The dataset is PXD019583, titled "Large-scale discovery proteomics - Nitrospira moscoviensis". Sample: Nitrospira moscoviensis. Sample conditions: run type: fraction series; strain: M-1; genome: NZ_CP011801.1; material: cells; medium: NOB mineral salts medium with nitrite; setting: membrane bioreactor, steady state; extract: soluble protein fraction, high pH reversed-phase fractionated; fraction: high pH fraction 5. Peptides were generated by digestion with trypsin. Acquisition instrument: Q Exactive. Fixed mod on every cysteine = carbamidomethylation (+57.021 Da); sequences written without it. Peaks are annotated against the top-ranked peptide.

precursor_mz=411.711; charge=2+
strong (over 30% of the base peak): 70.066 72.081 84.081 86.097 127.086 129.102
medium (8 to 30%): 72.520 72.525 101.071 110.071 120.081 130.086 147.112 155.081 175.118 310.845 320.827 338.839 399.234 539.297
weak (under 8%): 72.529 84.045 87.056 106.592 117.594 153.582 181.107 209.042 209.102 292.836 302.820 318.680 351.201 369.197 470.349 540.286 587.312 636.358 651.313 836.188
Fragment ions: 70.066 is imm(P), 72.081 is imm(V), 84.045 is imm(Q-NH3), 84.081 is imm(K-NH3), 101.071 is imm(Q), 120.081 is imm(F), 127.086 is a(2), 129.102 is y(1)-H2O, 130.086 is y(1)-NH3, 147.112 is y(1), 155.081 is b(2), 540.286 is y(4), 651.313 is y(5)-NH3
Sequence: GPQM(ox)FVK [90%]
PTMs: oxidation on M4
Chemical formula: C37H59N9O10S
Monoisotopic mass: 821.4106 Da
Order taken from the database: G1-P2, M4-V6